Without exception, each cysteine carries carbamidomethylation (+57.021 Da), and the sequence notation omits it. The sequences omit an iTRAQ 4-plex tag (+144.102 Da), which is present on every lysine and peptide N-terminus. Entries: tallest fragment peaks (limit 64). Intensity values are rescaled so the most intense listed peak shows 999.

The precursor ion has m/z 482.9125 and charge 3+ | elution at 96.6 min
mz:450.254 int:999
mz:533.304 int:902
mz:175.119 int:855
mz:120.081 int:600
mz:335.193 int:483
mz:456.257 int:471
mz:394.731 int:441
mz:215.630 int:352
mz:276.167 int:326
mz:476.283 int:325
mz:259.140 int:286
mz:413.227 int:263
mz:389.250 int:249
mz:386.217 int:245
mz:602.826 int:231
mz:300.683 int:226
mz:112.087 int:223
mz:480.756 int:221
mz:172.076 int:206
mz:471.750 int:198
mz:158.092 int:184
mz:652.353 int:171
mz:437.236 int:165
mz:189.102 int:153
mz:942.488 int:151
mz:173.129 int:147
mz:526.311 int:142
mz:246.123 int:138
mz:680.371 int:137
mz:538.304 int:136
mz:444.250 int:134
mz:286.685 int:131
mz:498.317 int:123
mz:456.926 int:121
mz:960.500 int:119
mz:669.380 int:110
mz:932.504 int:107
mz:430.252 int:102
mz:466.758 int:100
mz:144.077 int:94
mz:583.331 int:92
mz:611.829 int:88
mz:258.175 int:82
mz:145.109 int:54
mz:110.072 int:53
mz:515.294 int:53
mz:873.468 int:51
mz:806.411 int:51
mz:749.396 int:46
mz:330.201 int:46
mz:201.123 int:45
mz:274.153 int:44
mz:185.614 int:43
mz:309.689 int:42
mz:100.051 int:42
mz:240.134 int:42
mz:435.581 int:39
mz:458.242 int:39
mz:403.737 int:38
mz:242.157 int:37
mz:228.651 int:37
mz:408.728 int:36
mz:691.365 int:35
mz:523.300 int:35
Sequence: ERLGS(ph)FGSITR [99%]
PTMs: phosphorylation on S5
Bond coverage: 9 of 10
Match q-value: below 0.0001
Protein's organism: Mus musculus
Measured neutral mass: 1445.716 Da
Order not fixed by the main ion series: L3-G4
Fragment matches: 450.254 (prec-H3PO4(3+)), 533.304 (y_5), 175.119 (y_1), 120.081 (imm F), 335.193 (b_5-H3PO4(2+)), 215.630 (b_2(2+)), 276.167 (y_2), 476.283 (y_4), 259.140 (y_2-NH3), 413.227 (b_2-NH3), 389.250 (y_3), 300.683 (b_4(2+)), 112.087 (imm R-NH3), 480.756 (b_8-H3PO4(2+)), 158.092 (y_1-NH3), 437.236 (b_7-H3PO4(2+)), 173.129 (int(SI-CO)), 526.311 (b_3-NH3), 680.371 (y_6), 538.304 (y_10-H3PO4(2+)), 960.500 (b_8-H3PO4), 669.380 (b_5-H3PO4), 430.252 (b_2), 583.331 (b_4-NH3), 145.109 (cleaved tag), 515.294 (y_5-H2O), 873.468 (b_7-H3PO4), 806.411 (y_8-H3PO4), 749.396 (y_7-H3PO4), 201.123 (int(SI)), 274.153 (b_1), 408.728 (b_6-H3PO4(2+))

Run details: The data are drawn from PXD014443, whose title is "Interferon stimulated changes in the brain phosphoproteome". Organism of origin: Mus musculus. The sample: material: primary astrocytes; extract: singly phosphorylated peptides; fraction: 2. Digestion of the proteins employed trypsin. For these measurements the instrument was Q Exactive.